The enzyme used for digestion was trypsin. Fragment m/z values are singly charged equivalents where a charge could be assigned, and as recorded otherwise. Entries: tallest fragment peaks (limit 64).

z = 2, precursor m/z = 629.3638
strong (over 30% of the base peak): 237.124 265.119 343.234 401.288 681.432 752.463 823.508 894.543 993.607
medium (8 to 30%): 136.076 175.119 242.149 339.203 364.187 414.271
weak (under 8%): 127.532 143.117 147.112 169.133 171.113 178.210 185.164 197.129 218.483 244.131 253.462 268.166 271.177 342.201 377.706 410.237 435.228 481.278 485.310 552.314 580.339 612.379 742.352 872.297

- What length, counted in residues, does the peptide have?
  The peptide is 13 residues long.

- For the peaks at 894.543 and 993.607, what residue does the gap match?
  The two peaks differ by 99.064; this matches valine (V), residue mass 99.068.

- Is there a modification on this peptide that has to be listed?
  The answer is no.

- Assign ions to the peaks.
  {"immonium Y": 136.076, "VA-CO internal": 143.117, "y1+": 147.112, "PV-CO internal": 169.133, "VA internal": 171.113, "PV internal": 197.129, "a2+": 237.124, "VAA internal": 242.149, "b2+": 265.119, "APV internal": 268.166, "AAPV internal": 339.203, "y3+": 343.234, "b3+": 364.187, "y4+": 414.271, "b4+": 435.228, "y5+": 485.310, "y7+": 681.432, "y8+": 752.463, "y9+": 823.508, "y10+": 894.543, "y11+": 993.607}

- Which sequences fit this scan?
  TYVAAAPVAAPVK, 0.99

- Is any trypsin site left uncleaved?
  The peptide contains none.